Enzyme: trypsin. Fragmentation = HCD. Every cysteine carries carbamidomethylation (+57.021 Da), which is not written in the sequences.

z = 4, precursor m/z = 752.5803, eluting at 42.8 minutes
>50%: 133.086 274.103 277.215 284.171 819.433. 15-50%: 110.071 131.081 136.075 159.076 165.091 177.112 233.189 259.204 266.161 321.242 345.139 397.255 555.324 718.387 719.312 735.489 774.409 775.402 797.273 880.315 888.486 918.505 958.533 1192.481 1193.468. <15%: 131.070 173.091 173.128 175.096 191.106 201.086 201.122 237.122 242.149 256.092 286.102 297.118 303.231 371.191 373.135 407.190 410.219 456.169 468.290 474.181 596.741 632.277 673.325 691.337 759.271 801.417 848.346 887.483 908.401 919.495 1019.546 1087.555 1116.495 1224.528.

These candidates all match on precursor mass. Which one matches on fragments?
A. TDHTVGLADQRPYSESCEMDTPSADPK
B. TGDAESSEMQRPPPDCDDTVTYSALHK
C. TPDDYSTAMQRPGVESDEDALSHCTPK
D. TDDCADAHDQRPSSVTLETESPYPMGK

Answer: B, TGDAESSEMQRPPPDCDDTVTYSALHK. Matching b and y ions: 0 for A, 16 for B, 0 for C and 1 for D.

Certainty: high
Ion assignments:
  110.07 imm. H
  131.08 a2
  136.08 imm. Y
  159.08 b2
  173.09 AE-CO internal
  173.13 TV-CO internal
  201.09 AE internal
  201.12 TV internal
  256.09 b3-H2O
  266.16 y2-H2O
  274.10 b3
  284.17 y2
  345.14 b4
  373.14 GDAE internal
  397.26 y3
  407.19 PPPD internal
  410.22 y7²⁺
  456.17 b5-H2O
  468.29 y4
  474.18 b5
  555.32 y5
  596.74 b11²⁺
  718.39 y6
  759.27 b8-H2O
  801.42 y7-H2O
  819.43 y7
  908.40 y16²⁺
  918.51 y8
  1019.55 y9
  1192.48 b11